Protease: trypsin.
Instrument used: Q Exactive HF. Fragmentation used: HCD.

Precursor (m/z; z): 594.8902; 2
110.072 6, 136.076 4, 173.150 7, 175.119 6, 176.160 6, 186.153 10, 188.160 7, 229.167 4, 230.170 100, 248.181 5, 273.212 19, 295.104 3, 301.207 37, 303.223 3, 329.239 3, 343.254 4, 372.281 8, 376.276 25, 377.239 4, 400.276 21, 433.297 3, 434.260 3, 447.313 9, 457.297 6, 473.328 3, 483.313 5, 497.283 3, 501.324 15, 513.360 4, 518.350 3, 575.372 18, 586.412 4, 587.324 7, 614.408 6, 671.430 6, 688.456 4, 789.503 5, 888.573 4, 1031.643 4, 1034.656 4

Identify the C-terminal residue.
Lysine (K)

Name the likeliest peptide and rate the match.
(tmt)-AVTIGAAK(tmt)
Certainty: 0.99

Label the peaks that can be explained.
  230.170 tag ion
  301.207 b1
  376.276 y1
  400.276 b2
  273.212 a1
  575.372 y4
  501.324 b3
  447.313 y2
  372.281 a2
  614.408 b4
  671.430 b5
  789.503 y6
  483.313 b3-H2O
  586.412 a4
  688.456 y5
  888.573 y7
  473.328 a3
  518.350 y3

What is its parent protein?
Delta-carbonic anhydrase (Q0ZB86), residues 37 to 44; number of other genes with the same peptide: 1.

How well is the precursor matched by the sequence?
The expected m/z is 594.8895, making the error +1.3 ppm.

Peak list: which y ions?
y1, y2, y3, y4, y5, y6 and y7.

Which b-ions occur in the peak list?
b1, b2, b3, b4 and b5.